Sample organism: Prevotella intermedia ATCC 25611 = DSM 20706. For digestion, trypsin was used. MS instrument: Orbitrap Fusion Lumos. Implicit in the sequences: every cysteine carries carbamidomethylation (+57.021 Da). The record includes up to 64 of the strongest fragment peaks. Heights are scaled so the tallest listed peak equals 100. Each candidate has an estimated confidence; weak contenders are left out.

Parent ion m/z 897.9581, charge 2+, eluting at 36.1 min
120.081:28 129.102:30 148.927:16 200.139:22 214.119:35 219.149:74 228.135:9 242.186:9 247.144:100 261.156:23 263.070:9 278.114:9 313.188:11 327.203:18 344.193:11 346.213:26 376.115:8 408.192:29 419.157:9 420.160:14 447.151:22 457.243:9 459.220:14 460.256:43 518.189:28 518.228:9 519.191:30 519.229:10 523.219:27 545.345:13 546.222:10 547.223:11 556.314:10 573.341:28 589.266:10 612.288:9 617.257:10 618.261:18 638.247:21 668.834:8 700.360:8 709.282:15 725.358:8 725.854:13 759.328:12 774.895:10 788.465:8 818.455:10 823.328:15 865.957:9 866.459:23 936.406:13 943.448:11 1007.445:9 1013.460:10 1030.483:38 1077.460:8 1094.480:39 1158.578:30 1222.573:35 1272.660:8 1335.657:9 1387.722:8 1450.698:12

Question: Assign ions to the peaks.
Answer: 261.156: y2; 408.192: y3; 523.219: y4; 638.247: y5; 709.282: y6; 823.328: y7; 936.406: y8; 1007.445: y9; 1094.480: y10; 1222.573: y11; 1335.657: y12; 725.358: y13^2+; 774.895: y14^2+; 247.144: b2; 346.213: b3; 460.256: b4; 573.341: b5; 788.465: b7; 1387.722: b13; 129.102: y1-18; 344.193: y3-64; 459.220: y4-64; 759.328: y7-64; 943.448: y9-64; 1030.483: y10-64; 1077.460: y10-17; 1158.578: y11-64; 556.314: b5-17; 219.149: a2; 545.345: a5; 865.957: prec-64^2+; 200.139: internal NI-28; 214.119: internal VN; 228.135: internal NI; 242.186: internal IK; 263.070: internal DM[+15.9949]; 313.188: internal VVN; 327.203: internal VNI; 120.081: immonium F; 725.854: y13^2+ isotope

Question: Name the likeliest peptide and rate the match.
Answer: FVVNIKSALNAN[+0.9840]DM[+15.9949]NK
ID confidence: secure, 99%
Competing matches: nothing close

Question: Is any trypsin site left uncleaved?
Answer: 1, on the C-terminal side of K6.